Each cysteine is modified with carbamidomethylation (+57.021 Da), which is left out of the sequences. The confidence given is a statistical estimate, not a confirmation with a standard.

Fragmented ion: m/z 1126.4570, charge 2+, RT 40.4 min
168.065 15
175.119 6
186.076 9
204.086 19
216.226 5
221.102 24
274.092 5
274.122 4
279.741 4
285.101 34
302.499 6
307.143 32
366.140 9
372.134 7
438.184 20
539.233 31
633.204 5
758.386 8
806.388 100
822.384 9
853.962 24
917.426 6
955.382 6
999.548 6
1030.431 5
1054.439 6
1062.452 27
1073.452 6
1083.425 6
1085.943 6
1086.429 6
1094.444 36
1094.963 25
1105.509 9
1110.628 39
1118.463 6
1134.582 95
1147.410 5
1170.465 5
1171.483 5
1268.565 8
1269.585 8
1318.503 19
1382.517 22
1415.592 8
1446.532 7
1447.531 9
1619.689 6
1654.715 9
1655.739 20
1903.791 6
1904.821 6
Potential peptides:
#1 MHSM[Dioxidation]NGFM[Oxidation]YGNQPGLTMCK (less likely)
#2 M[Dioxidation]HSMNGFM[Oxidation]YGNQPGLTMCK (less likely)
Positional isomers that this scan does not fully resolve.
Measured neutral mass: 2250.899 Da
Interpreted peaks (first sequence): y7 806.388, y2 307.143, y4 539.233, b12-CH4SO 1382.517, y3 438.184, b12 isotope 1447.531, y10 1105.509, y11 1268.565, y12 1415.592, b12 1446.532, y14 1619.689, y8-NH3 917.426, b9 1147.410, b5 633.204

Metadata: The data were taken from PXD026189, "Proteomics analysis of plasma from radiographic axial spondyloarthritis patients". The specimen is from Homo sapiens. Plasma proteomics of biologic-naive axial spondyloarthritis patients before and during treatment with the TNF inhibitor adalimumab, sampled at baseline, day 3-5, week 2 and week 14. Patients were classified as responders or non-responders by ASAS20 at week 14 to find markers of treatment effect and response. Sample conditions: material: depleted plasma; time: baseline; treatment: none (pre-treatment); clinical group: axial spondyloarthritis, non-responder. Proteins were cut into peptides with trypsin. Mass spectrometer used: Q Exactive HF.